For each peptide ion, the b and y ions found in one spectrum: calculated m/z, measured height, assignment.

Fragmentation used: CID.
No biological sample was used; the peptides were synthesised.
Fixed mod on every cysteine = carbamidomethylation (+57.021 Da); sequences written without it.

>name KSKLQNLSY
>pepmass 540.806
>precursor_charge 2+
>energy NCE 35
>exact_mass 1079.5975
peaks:
182.081 (331) "y1"
216.134 (96) "b2"
229.160 (16) "b4^2"
269.113 (762) "y2"
293.190 (13) "b5^2"
344.229 (98) "b3"
350.211 (13) "b6^2"
382.197 (58) "y3"
406.753 (274) "b7^2"
433.243 (295) "y7^2"
450.269 (728) "b8^2"
457.313 (209) "b4"
496.240 (70) "y4"
585.372 (307) "b5"
624.299 (92) "y5"
699.415 (192) "b6"
737.383 (89) "y6"
812.499 (1000) "b7"
865.478 (128) "y7"
899.531 (277) "b8"
952.510 (505) "y8"

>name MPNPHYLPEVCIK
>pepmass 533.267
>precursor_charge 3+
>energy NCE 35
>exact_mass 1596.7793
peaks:
229.101 (11) "b2"
260.152 (5) "y4^2"
260.197 (5) "y2"
289.131 (10) "b5^2"
343.143 (149) "b3"
370.663 (118) "b6^2"
373.199 (462) "y6^2"
420.228 (13) "y3"
427.205 (433) "b7^2"
429.741 (44) "y7^2"
440.196 (6) "b4"
475.731 (10) "b8^2"
511.273 (32) "y8^2"
519.296 (41) "y4"
540.253 (1) "b9^2"
577.255 (51) "b5"
579.802 (62) "y9^2"
589.787 (6) "b10^2"
628.329 (86) "y10^2"
648.339 (36) "y5"
669.802 (7) "b11^2"
685.350 (66) "y11^2"
726.344 (8) "b12^2"
733.877 (1000) "y12^2"
740.318 (76) "b6"
745.391 (532) "y6"
853.403 (142) "b7"
858.475 (27) "y7"
1021.539 (8) "y8"
1079.498 (1) "b9"
1158.598 (1) "y9"
1255.650 (3) "y10"

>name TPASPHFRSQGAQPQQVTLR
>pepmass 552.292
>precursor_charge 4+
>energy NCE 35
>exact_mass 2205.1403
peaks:
175.119 (4) "y1"
195.129 (1) "y3^2"
199.108 (4) "b2"
244.663 (13) "y4^2"
270.145 (2) "b3"
288.203 (13) "y2"
296.148 (3) "b6^2"
308.692 (13) "y5^2"
357.177 (3) "b4"
370.521 (1) "b10^3"
372.722 (1) "y6^2"
389.251 (166) "y3"
389.528 (166) "b11^3"
413.207 (46) "b12^3"
421.248 (439) "y7^2"
447.733 (2) "b8^2"
454.230 (2) "b5"
455.893 (539) "b13^3"
485.277 (10) "y8^2"
488.244 (263) "b14^3"
488.319 (263) "y4"
490.271 (11) "y13^3"
491.249 (7) "b9^2"
530.931 (768) "b15^3"
539.294 (11) "y14^3"
573.617 (328) "b16^3"
583.789 (2) "b11^2"
591.289 (1) "b6"
606.640 (202) "b17^3"
613.336 (1) "y11^2"
616.378 (399) "y5"
617.331 (163) "y16^3"
619.307 (91) "b12^2"
640.322 (27) "b18^3"
646.342 (3) "y17^3"
656.852 (1) "y12^2"
670.021 (28) "y18^3"
683.337 (1000) "b13^2"
702.371 (4) "y19^3"
731.863 (20) "b14^2"
738.357 (2) "b7"
744.436 (12) "y6"
795.892 (106) "b15^2"
808.437 (2) "y14^2"
841.489 (114) "y7"
859.922 (75) "b16^2"
876.966 (1) "y15^2"
894.458 (1) "b8"
909.456 (3) "b17^2"
925.493 (1) "y16^2"
981.490 (1) "b9"
1097.606 (1) "y10"
1109.549 (1) "b10"
1237.607 (1) "b12"

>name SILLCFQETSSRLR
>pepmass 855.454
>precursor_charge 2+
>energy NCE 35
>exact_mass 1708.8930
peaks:
288.203 (110) "y2"
314.207 (324) "b3"
427.292 (152) "b4"
444.304 (65) "y3"
488.762 (18) "y8^2"
531.336 (96) "y4"
562.296 (196) "y9^2"
587.322 (56) "b5"
618.368 (100) "y5"
642.312 (160) "y10^2"
698.854 (272) "y11^2"
711.856 (41) "b12^2"
719.416 (660) "y6"
734.391 (99) "b6"
755.396 (409) "y12^2"
768.398 (21) "b13^2"
848.458 (94) "y7"
862.449 (13) "b7"
976.517 (100) "y8"
991.492 (69) "b8"
1092.539 (56) "b9"
1123.585 (149) "y9"
1179.571 (15) "b10"
1266.604 (1000) "b11"
1283.616 (159) "y10"
1396.700 (43) "y11"
1422.705 (277) "b12"
1509.784 (17) "y12"
1535.789 (351) "b13"

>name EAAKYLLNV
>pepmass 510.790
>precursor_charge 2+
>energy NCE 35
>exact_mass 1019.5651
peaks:
200.613 (67) "b4^2"
201.087 (47) "b2"
232.129 (1000) "y2"
272.124 (23) "b3"
282.145 (73) "b5^2"
338.687 (1) "b6^2"
345.213 (727) "y3"
375.231 (9) "y6^2"
400.219 (35) "b4"
410.750 (35) "y7^2"
446.269 (13) "y8^2"
452.250 (289) "b8^2"
458.297 (130) "y4"
563.282 (24) "b5"
621.361 (389) "y5"
676.366 (151) "b6"
749.456 (132) "y6"
789.451 (357) "b7"
820.493 (154) "y7"
891.530 (7) "y8"
903.493 (82) "b8"

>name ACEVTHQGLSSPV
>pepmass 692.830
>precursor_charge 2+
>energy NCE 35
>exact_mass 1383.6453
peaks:
215.139 (272) "y2"
232.075 (27) "b2"
302.171 (127) "y3"
349.650 (4) "b6^2"
361.118 (25) "b3"
389.203 (74) "y4"
413.679 (12) "b7^2"
442.190 (19) "b8^2"
460.186 (54) "b4"
463.241 (41) "y9^2"
502.287 (36) "y5"
542.248 (36) "b10^2"
559.309 (46) "y6"
561.234 (55) "b5"
577.296 (210) "y11^2"
634.290 (1000) "b12^2"
657.311 (99) "y12^2"
687.367 (3) "y7"
698.293 (9) "b6"
824.426 (42) "y8"
826.351 (55) "b7"
883.373 (40) "b8"
925.474 (85) "y9"
996.457 (376) "b9"
1024.542 (64) "y10"
1083.489 (260) "b10"
1153.585 (348) "y11"
1170.521 (765) "b11"

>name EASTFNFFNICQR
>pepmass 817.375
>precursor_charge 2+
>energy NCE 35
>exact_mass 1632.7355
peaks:
288.119 (9) "b3"
303.178 (247) "y2"
389.167 (27) "b4"
463.208 (1000) "y3"
492.740 (60) "y7^2"
536.235 (52) "b5"
549.761 (20) "y8^2"
576.292 (535) "y4"
623.295 (144) "y9^2"
650.278 (77) "b6"
673.819 (210) "y10^2"
690.335 (977) "y5"
717.335 (468) "y11^2"
752.854 (145) "y12^2"
837.404 (938) "y6"
944.415 (170) "b8"
984.472 (482) "y7"
1058.458 (119) "b9"
1098.515 (527) "y8"
1171.542 (154) "b10"
1245.583 (339) "y9"
1331.573 (86) "b11"
1433.663 (28) "y11"
1459.631 (107) "b12"

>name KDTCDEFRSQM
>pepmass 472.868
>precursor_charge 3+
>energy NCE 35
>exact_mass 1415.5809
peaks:
150.058 (78) "y1"
173.092 (3) "b3^2"
244.129 (20) "b2"
253.107 (7) "b4^2"
261.129 (16) "y4^2"
278.117 (10) "y2"
310.621 (41) "b5^2"
334.663 (52) "y5^2"
345.177 (24) "b3"
365.149 (41) "y3"
375.142 (246) "b6^2"
399.184 (24) "y6^2"
448.676 (91) "b7^2"
456.698 (93) "y7^2"
505.208 (86) "b4"
521.250 (77) "y4"
526.727 (184) "b8^2"
536.713 (14) "y8^2"
570.243 (95) "b9^2"
587.237 (33) "y9^2"
620.234 (88) "b5"
634.272 (1000) "b10^2"
644.750 (74) "y10^2"
668.318 (144) "y5"
749.277 (93) "b6"
797.361 (16) "y6"
896.345 (2) "b7"
912.388 (1) "y7"
1139.479 (2) "b9"

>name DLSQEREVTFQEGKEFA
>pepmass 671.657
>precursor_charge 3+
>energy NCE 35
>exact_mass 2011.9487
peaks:
229.118 (7) "b2"
237.123 (30) "y2"
276.145 (9) "y5^2"
316.150 (9) "b3"
365.180 (6) "b6^2"
366.166 (7) "y3"
404.695 (15) "y7^2"
444.209 (18) "b4"
478.230 (33) "y8^2"
479.235 (29) "b8^2"
494.261 (14) "y4"
529.759 (39) "b9^2"
551.282 (90) "y5"
573.251 (28) "b5"
578.288 (33) "y10^2"
603.293 (60) "b10^2"
667.323 (1) "b11^2"
680.325 (31) "y6"
720.859 (13) "y12^2"
729.353 (24) "b6"
731.844 (113) "b12^2"
760.355 (28) "b13^2"
785.381 (34) "y13^2"
808.384 (46) "y7"
824.402 (61) "b14^2"
849.410 (34) "y14^2"
858.395 (16) "b7"
888.924 (1000) "b15^2"
892.926 (91) "y15^2"
949.468 (9) "y16^2"
955.452 (26) "y8"
957.464 (72) "b8"
962.458 (402) "b16^2"
1056.500 (15) "y9"
1058.511 (24) "b9"
1155.568 (8) "y10"
1205.580 (15) "b10"
1333.638 (4) "b11"
1519.702 (1) "b13"

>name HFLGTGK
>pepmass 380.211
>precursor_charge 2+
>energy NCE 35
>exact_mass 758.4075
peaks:
147.113 (106) "y1"
204.134 (109) "y2"
228.124 (20) "b4^2"
238.147 (2) "y5^2"
285.135 (761) "b2"
305.182 (46) "y3"
307.158 (27) "b6^2"
311.682 (27) "y6^2"
362.203 (518) "y4"
398.219 (56) "b3"
455.240 (59) "b4"
475.287 (1000) "y5"
556.288 (125) "b5"
613.309 (263) "b6"
622.356 (912) "y6"

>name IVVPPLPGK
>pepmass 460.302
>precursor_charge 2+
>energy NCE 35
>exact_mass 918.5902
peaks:
147.113 (2) "y1"
204.134 (2) "y2"
207.639 (1) "y4^2"
213.160 (598) "b2"
256.166 (1) "y5^2"
301.187 (46) "y3"
304.692 (43) "y6^2"
312.228 (486) "b3"
354.226 (371) "y7^2"
403.760 (8) "y8^2"
409.281 (8) "b4"
414.271 (3) "y4"
506.334 (2) "b5"
511.324 (32) "y5"
608.377 (1000) "y6"
619.418 (38) "b6"
707.445 (888) "y7"
716.471 (1) "b7"
773.492 (2) "b8"
806.513 (15) "y8"

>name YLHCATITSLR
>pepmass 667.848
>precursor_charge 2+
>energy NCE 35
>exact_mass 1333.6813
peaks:
277.155 (5) "b2"
288.203 (4) "y2"
295.187 (1) "y5^2"
375.235 (20) "y3"
381.229 (2) "y7^2"
414.214 (119) "b3"
430.210 (2) "b7^2"
461.245 (6) "y8^2"
476.283 (68) "y4"
524.250 (2) "b9^2"
529.774 (1000) "y9^2"
574.244 (42) "b4"
586.316 (50) "y10^2"
589.367 (38) "y5"
645.281 (44) "b5"
690.414 (84) "y6"
746.329 (21) "b6"
761.452 (165) "y7"
859.413 (34) "b7"
921.482 (351) "y8"
960.461 (14) "b8"
1047.493 (3) "b9"
1058.541 (72) "y9"
1160.577 (5) "b10"
1171.625 (2) "y10"

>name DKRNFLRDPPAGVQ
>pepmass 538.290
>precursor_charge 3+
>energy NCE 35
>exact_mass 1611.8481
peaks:
244.129 (1) "b2"
246.145 (5) "y2"
303.166 (3) "y3"
331.174 (1) "b5^2"
374.203 (1) "y4"
400.230 (1) "b3"
420.222 (1) "y8^2"
465.767 (25) "b7^2"
471.256 (3) "y5"
514.273 (8) "b4"
523.281 (312) "b8^2"
550.298 (3) "y10^2"
568.309 (76) "y6"
571.807 (6) "b9^2"
607.320 (1) "y11^2"
655.852 (41) "b11^2"
661.342 (3) "b5"
683.336 (4) "y7"
684.363 (273) "b12^2"
685.370 (52) "y12^2"
733.897 (1000) "b13^2"
749.418 (48) "y13^2"
774.426 (1) "b6"
839.437 (1) "y8"
930.527 (1) "b7"
952.521 (1) "y9"
1045.554 (21) "b8"
1099.589 (1) "y10"
1239.659 (1) "b10"

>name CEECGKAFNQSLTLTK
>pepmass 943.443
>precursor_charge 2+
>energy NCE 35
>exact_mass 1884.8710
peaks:
290.081 (40) "b2"
361.245 (80) "y3"
419.123 (159) "b3"
462.292 (206) "y4"
491.691 (21) "b8^2"
526.293 (63) "y9^2"
548.713 (38) "b9^2"
575.376 (81) "y5"
579.154 (155) "b4"
612.742 (40) "b10^2"
625.859 (104) "y11^2"
636.175 (121) "b5"
654.370 (64) "y12^2"
656.258 (31) "b11^2"
662.408 (286) "y6"
712.800 (13) "b12^2"
734.385 (239) "y13^2"
763.324 (60) "b13^2"
764.270 (192) "b6"
790.467 (308) "y7"
798.906 (370) "y14^2"
819.866 (76) "b14^2"
835.307 (186) "b7"
863.427 (50) "y15^2"
870.390 (110) "b15^2"
904.510 (323) "y8"
982.376 (184) "b8"
1051.578 (543) "y9"
1096.419 (285) "b9"
1122.615 (1000) "y10"
1224.477 (130) "b10"
1250.710 (141) "y11"
1307.732 (291) "y12"
1311.509 (62) "b11"
1424.593 (126) "b12"
1467.762 (158) "y13"
1525.641 (96) "b13"
1596.805 (77) "y14"
1638.725 (181) "b14"
1739.773 (39) "b15"